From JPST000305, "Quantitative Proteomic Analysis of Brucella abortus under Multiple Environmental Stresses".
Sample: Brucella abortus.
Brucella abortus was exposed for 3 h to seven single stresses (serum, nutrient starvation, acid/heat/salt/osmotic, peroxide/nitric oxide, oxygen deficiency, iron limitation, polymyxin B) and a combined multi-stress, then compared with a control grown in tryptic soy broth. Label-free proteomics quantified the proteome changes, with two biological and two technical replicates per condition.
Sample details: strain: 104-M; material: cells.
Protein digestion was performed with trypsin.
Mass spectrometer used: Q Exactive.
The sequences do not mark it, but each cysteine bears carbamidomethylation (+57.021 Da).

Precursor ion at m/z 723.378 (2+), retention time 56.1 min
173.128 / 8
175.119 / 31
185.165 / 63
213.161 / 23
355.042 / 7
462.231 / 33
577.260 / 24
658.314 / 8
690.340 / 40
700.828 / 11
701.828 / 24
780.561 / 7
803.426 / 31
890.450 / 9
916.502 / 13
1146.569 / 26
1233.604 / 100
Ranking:
1) VISDDLILDASER: high, 99%
Explained intensity: 84%; Cleavages seen: 8 of 12; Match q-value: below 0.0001; Protein's organism: Brucella abortus; Measured neutral mass: 1444.741 Da
Labelled peaks:
ion	m/z
y1	175.119
y4	462.231
y5	577.260
y6	690.340
y7	803.426
y8	916.502
y10	1146.569
y11	1233.604
b2	213.161
a2	185.165